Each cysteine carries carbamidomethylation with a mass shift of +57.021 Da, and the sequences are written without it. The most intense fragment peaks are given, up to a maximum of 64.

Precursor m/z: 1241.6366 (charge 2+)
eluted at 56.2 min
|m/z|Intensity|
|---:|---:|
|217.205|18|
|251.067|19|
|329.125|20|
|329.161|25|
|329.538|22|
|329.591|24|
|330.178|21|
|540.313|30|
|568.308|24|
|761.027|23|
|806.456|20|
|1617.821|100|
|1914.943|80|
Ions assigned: {"y7": 806.46, "y16": 1617.82, "y19": 1914.94, "b7": 568.31, "a7": 540.31}
Best hit: GALPTGAPAEPAADSAAEVGLYNALR, low
Observed mass: 2481.259 Da

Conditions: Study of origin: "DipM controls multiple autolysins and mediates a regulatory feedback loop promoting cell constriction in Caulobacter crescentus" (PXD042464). This one is from Caulobacter vibrioides. Recorded for this sample: strain: NA1000 derivative; material: cells; extract: anti-FLAG co-immunoprecipitation after formaldehyde crosslinking. Proteins were cut into peptides with trypsin. Mass spectrometer: Q Exactive Plus. Fragmentation method: HCD.